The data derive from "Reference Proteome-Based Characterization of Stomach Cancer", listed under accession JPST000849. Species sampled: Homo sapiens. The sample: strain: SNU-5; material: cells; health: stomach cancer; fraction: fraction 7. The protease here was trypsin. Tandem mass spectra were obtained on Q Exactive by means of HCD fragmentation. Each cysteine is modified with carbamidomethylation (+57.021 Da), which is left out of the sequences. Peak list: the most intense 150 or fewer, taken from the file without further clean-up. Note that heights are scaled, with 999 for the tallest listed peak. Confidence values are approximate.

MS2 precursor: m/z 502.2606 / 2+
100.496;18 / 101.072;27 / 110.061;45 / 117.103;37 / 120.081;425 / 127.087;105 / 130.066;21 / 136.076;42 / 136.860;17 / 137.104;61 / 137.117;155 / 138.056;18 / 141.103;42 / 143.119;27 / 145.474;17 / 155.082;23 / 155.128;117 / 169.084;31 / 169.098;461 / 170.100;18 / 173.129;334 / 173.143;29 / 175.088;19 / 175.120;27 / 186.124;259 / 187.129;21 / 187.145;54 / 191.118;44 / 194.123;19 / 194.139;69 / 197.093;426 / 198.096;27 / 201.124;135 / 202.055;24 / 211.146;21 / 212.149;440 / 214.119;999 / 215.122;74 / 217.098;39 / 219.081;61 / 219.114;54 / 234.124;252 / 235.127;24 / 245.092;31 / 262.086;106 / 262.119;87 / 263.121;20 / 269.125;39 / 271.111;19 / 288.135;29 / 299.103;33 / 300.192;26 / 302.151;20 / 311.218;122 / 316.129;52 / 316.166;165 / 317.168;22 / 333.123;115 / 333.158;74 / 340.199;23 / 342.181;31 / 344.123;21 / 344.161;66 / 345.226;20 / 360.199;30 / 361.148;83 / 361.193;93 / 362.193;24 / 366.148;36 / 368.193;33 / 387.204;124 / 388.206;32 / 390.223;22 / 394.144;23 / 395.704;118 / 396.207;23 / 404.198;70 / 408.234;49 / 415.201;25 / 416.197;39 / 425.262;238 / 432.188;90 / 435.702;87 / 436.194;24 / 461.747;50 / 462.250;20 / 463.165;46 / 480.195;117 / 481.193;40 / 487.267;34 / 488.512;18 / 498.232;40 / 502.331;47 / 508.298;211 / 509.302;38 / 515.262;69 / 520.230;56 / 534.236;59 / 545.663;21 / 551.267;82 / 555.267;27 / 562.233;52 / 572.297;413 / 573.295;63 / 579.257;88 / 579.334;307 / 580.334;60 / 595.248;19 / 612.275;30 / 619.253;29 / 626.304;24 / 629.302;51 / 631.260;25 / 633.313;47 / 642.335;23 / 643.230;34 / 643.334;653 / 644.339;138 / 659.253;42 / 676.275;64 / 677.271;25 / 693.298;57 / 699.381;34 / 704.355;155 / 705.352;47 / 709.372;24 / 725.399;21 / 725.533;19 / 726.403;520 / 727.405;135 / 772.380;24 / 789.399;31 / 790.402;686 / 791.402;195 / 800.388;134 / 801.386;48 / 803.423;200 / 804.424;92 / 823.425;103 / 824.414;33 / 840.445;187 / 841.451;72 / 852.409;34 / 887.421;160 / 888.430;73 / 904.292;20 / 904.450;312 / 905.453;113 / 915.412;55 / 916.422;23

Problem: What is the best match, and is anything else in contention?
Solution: VNFAM[Oxidation]NVGK[Label:13C(6)15N(2)] (99%)

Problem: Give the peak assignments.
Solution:
- 120.08: Imm-F
- 137.12: y1-H2O
- 155.13: y1
- 186.12: a2
- 187.13: a2 isotope
- 191.12: int FA-CO
- 194.14: y2-H2O
- 197.09: b2-NH3
- 198.10: b2-NH3 isotope
- 212.15: y2
- 214.12: b2
- 215.12: b2 isotope
- 219.08: int AM[Oxidation]
- 219.11: int FA
- 234.12: int NF-CO
- 235.13: int NF-CO isotope
- 262.09: int M[Oxidation]N
- 262.12: int NF
- 263.12: int NF isotope
- 311.22: y3
- 333.12: int AM[Oxidation]N
- 333.16: int NFA
- 344.16: b3-NH3
- 361.19: b3
- 362.19: b3 isotope
- 366.15: int FAM[Oxidation]
- 395.70: y7++
- 396.21: y7++ isotope
- 408.23: y4-NH3
- 415.20: b4-NH3
- 425.26: y4
- 480.20: int NFAM[Oxidation]
- 508.30: y5-CH4SO
- 509.30: y5-CH4SO isotope
- 515.26: b5-CH4SO
- 551.27: a5
- 555.27: y5-NH3
- 562.23: b5-NH3
- 572.30: y5
- 579.26: b5
- 579.33: y6-CH4SO
- 580.33: y6-CH4SO isotope
- 626.30: y6-NH3
- 629.30: b6-CH4SO
- 643.33: y6
- 644.34: y6 isotope
- 676.28: b6-NH3
- 693.30: b6
- 726.40: y7-CH4SO
- 727.41: y7-CH4SO isotope
- 790.40: y7
- 791.40: y7 isotope
- 840.45: y8-CH4SO
- 841.45: y8-CH4SO isotope
- 887.42: y8-NH3
- 888.43: y8-NH3 isotope
- 904.45: y8
- 905.45: y8 isotope